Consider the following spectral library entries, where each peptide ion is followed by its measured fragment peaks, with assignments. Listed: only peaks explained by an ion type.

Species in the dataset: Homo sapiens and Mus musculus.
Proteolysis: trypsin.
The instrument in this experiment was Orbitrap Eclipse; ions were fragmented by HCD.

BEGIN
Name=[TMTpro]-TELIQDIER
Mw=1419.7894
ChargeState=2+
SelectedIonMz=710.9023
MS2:
1015.544 , 0.096 <y8> / 1004.558 , 0.245 <b6>
886.498 , 0.288 <y7> / 773.414 , 0.115 <y6>
761.472 , 0.271 <b4> / 648.388 , 0.487 <b3>
535.305 , 0.297 <b2> / 532.273 , 0.119 <y4>
515.247 , 0.096 <y4-NH3> / 417.245 , 1.000 <y3>
406.262 , 0.102 <b1> / 357.177 , 0.089 <int IQD>
305.214 , 0.098 <cleaved tag> / 304.161 , 0.098 <y2>
287.135 , 0.113 <y2-NH3> / 175.119 , 0.719 <y1>
158.092 , 0.096 <y1-NH3>
END
Reliability: very strong

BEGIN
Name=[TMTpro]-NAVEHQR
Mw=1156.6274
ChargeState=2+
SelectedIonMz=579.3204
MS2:
855.463 , 0.115 <b5> / 718.405 , 0.515 <b4>
589.363 , 0.285 <b3> / 570.807 , 0.124 <prec-NH3 2+>
569.279 , 0.122 <y4> / 490.294 , 0.294 <b2>
440.236 , 0.779 <y3> / 423.210 , 0.407 <y3-NH3>
419.258 , 0.216 <b1> / 395.167 , 0.122 <int EHQ>
303.178 , 0.136 <y2> / 286.151 , 0.222 <y2-NH3>
175.119 , 1.000 <y1>
END
Reliability: very strong